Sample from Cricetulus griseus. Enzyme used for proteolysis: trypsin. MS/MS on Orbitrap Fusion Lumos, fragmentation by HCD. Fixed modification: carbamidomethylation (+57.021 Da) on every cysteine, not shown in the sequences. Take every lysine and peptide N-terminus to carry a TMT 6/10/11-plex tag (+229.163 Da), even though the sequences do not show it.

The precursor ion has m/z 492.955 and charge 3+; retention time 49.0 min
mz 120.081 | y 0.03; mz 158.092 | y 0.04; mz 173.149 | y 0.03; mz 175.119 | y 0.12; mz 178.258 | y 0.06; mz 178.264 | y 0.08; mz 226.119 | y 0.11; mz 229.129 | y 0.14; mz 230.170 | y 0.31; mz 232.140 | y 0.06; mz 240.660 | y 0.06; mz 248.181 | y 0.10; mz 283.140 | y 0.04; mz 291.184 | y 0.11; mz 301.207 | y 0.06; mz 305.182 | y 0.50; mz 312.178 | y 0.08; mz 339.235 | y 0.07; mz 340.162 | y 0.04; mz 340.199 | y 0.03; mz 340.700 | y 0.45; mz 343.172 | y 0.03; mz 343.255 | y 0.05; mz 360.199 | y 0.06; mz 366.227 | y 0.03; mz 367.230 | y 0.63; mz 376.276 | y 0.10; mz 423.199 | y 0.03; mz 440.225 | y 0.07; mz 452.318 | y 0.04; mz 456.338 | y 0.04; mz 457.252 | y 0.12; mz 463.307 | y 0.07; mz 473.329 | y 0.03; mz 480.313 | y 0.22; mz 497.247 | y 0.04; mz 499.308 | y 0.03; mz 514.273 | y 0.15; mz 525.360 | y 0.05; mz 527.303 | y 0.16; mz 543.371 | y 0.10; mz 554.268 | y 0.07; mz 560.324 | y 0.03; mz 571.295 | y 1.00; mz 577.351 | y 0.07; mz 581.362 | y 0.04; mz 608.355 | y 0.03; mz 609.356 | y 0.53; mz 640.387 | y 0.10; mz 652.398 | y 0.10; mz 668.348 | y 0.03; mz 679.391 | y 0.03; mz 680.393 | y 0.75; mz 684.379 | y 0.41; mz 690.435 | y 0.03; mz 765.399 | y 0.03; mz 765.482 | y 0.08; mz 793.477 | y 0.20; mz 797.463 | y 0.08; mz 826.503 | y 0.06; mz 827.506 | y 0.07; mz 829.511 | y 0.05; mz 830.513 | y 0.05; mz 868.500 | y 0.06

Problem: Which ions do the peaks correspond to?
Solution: [(158.092, "y1-NH3"), (175.119, "y1"), (226.119, "PQ internal"), (229.129, "y4++"), (230.170, "tag ion"), (232.140, "y2"), (240.660, "b2++"), (283.140, "GPQ internal"), (305.182, "b3++"), (339.235, "a1"), (340.162, "GGPQ internal"), (340.700, "b4++"), (343.172, "y3-NH3"), (360.199, "y3"), (367.230, "b1"), (440.225, "y4-NH3"), (452.318, "a2"), (457.252, "y4"), (480.313, "b2"), (497.247, "y5-NH3"), (514.273, "y5"), (554.268, "y6-NH3"), (571.295, "y6"), (581.362, "a3"), (609.356, "b3"), (652.398, "a4"), (680.393, "b4"), (684.379, "y7"), (765.482, "a5"), (793.477, "b5"), (797.463, "y8"), (868.500, "y9")]

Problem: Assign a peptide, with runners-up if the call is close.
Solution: HIEALLGGPQGR
Reliability: 99%
Alternatives: none

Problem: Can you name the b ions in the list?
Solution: b1, b2, b3, b4 and b5.